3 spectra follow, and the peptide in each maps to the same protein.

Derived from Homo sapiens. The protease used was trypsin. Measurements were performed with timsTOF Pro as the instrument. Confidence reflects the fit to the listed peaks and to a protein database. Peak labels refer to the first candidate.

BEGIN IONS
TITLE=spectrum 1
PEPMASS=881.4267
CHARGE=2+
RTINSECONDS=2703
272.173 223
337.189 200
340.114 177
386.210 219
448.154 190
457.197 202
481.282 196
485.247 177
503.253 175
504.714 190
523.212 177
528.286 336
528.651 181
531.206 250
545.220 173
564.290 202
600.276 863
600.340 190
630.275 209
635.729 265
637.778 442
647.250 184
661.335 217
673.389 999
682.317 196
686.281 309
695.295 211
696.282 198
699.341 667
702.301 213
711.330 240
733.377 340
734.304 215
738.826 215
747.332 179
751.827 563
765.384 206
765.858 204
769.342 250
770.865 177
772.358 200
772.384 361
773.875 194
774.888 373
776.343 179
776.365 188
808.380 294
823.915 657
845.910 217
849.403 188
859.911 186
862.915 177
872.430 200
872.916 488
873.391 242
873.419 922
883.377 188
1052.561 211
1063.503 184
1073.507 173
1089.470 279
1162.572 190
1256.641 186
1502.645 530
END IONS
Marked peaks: 673.389 -> y6, 1063.503 -> y9, 1162.572 -> y10, 823.915 -> y14^2+, 485.247 -> b4, 600.276 -> b5, 699.341 -> b6, 873.391 -> b7, 1089.470 -> b9, 637.778 -> b11^2+, 695.295 -> b12^2+, 1502.645 -> b13, 751.827 -> b13^2+, 808.380 -> b14^2+, 682.317 -> b6-NH3, 686.281 -> b12-H2O^2+, 872.430 -> precursor-H2O^2+, 872.916 -> precursor-NH3^2+, 448.154 -> C[Propionamide]TN[Deamidated]G internal, 873.419 -> precursor-NH3^2+ 13C
Possible identities: {"DRVNDVC[Propionamide]TN[Deamidated]GQDLIK": "98%"}

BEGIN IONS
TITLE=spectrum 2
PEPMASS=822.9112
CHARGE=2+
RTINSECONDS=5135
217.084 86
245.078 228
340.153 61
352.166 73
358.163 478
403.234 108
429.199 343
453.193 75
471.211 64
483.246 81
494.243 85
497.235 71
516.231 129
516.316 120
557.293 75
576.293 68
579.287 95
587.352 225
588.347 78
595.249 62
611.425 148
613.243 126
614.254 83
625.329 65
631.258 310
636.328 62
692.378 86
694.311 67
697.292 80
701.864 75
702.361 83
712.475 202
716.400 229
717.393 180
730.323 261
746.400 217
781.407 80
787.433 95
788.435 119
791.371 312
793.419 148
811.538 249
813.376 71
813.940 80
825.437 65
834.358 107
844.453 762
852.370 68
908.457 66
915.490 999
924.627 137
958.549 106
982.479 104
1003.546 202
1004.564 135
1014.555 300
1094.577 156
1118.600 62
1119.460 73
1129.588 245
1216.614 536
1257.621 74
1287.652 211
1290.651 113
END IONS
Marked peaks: 403.234 -> y3, 516.316 -> y4, 587.352 -> y5, 716.400 -> y6, 787.433 -> y7, 844.453 -> y8, 915.490 -> y9, 1014.555 -> y10, 1129.588 -> y11, 1216.614 -> y12, 1287.652 -> y13, 245.078 -> b2, 358.163 -> b3, 429.199 -> b4, 516.231 -> b5, 631.258 -> b6, 730.323 -> b7, 340.153 -> b3-H2O, 613.243 -> b6-H2O, 217.084 -> a2
Possible identities: {"DELASDVAGAEALLDR": "99%"}

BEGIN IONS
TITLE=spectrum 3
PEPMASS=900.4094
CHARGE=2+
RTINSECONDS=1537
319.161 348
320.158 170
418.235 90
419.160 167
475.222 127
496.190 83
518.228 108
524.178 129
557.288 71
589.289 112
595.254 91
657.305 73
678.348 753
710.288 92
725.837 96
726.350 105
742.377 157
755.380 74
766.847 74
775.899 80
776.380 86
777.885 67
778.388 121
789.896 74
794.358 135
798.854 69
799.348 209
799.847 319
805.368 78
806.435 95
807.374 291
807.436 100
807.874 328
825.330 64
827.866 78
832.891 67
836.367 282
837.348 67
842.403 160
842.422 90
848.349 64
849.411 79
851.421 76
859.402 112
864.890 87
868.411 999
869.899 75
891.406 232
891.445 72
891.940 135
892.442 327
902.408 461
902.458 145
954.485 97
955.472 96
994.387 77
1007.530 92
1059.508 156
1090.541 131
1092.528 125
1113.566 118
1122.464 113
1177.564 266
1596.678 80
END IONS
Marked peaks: 319.161 -> y3, 418.235 -> y4, 678.348 -> y6, 806.435 -> y7, 1090.541 -> y9, 1177.564 -> y10, 589.289 -> y10^2+, 725.837 -> y12^2+, 807.374 -> y13^2+, 864.890 -> y14^2+, 524.178 -> b4, 710.288 -> b6, 994.387 -> b8, 1122.464 -> b9, 1596.678 -> b13, 798.854 -> b13^2+, 1113.566 -> y10-CH4SO, 557.288 -> y10-CH4SO^2+, 832.891 -> y14-CH4SO^2+, 496.190 -> a4, 868.411 -> precursor-CH4SO^2+, 891.406 -> precursor-H2O^2+, 475.222 -> PYVD internal, 807.874 -> y13^2+ 13C
Possible identities: {"ADYC[Propionamide]VSHM[Oxidation]KPYVDGK": "98%"}

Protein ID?
Spectrin alpha chain, non-erythrocytic 1 (SPTAN1, Q13813).